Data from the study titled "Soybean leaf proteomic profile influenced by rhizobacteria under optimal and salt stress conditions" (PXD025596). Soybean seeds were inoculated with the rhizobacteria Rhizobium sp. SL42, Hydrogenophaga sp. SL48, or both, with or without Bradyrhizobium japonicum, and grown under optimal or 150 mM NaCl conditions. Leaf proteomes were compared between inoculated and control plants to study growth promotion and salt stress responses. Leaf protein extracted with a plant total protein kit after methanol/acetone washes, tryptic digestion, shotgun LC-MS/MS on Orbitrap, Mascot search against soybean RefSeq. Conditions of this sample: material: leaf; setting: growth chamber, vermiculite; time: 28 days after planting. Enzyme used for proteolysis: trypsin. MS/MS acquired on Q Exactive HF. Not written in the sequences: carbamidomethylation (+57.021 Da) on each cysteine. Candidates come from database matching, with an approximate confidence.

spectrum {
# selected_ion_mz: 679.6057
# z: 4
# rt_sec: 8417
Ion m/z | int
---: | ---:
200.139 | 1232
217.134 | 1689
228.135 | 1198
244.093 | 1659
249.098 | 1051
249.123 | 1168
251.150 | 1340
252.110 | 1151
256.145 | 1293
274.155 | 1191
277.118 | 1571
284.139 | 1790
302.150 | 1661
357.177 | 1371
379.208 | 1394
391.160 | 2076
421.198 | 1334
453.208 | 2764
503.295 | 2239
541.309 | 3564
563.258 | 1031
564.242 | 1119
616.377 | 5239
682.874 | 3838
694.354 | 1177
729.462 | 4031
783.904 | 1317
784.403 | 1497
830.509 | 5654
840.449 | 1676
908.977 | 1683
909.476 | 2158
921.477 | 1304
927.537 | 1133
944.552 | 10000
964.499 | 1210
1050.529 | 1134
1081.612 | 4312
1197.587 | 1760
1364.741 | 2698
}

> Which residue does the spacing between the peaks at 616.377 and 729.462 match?
A gap of 113.085 fits leucine or isoleucine (L/I), residue mass 113.084.

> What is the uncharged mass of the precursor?
Neutral mass = 4 × (m/z − 1.00728) = 2714.394 Da.

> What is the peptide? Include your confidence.
GPFENLLQHLSDPWHNTIINTIR
Confidence: almost certain

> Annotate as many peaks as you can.
y8 944.55
y7 830.51
y5 616.38
y9 1081.61
y6 729.46
y11^2 682.87
y9^2 541.31
int(HLSD) 453.21
y11 1364.74
y4 503.30
y15^2+i 909.48
int(FEN) 391.16
b3-H2O 284.14
y15^2 908.98
y14^2 840.45
b3 302.15
int(EN) 244.09
int(FE) 277.12
y13^2+i 784.40
int(LQH) 379.21
int(ENL) 357.18
int(HL) 251.15
int(PWH) 421.20
y13^2 783.90
int(NL-CO) 200.14
y16-NH3^2 964.50
int(NL) 228.14
a3 274.16
int(FE-CO) 249.12
int(HN) 252.11